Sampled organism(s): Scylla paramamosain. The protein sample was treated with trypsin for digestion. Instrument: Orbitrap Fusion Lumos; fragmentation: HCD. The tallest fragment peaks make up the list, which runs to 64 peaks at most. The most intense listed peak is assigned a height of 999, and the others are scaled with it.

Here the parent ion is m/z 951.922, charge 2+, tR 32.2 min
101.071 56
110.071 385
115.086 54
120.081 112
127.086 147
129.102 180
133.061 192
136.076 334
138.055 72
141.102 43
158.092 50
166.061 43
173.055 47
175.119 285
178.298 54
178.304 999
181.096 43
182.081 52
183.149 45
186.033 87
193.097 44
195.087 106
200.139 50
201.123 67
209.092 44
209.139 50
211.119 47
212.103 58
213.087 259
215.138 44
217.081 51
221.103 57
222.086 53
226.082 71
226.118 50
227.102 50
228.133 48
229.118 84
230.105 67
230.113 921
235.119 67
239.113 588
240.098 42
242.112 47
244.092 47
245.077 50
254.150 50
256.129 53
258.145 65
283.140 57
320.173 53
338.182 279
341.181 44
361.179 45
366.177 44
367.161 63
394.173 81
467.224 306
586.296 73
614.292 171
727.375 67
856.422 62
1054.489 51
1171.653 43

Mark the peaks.
133.061 y1 +N, 230.113 y2 +P, 239.113 b2 +TH, 338.182 b3 +V, 467.224 b4 +E, 614.292 b5 +F, 727.375 b6 +I, 856.422 b7 +E, 212.103 y2-H2O, 213.087 y2-NH3, 221.103 b2-H2O, 320.173 b3-H2O, 1054.489 b9-H2O, 211.119 a2, 586.296 a5, 173.055 int. DG, 201.123 int. VE-CO, 209.092 int. EP-H2O, 217.081 int. ES, 226.082 int. EN-H2O, 227.102 int. EP, 229.118 int. VE, 244.092 int. EN, 366.177 int. HVE, 110.071 immonium H, 120.081 immonium F

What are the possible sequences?
- THVEFIESENSVDGEPN - near certain, 99%

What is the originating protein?
Adapter molecule Crk (O3P69_009618, A0AAW0SWB9), residues 250 to 266.

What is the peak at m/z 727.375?
m/z 727.375 is labelled b6, which refers to the first 6 residues (THVEFI), charge 1+.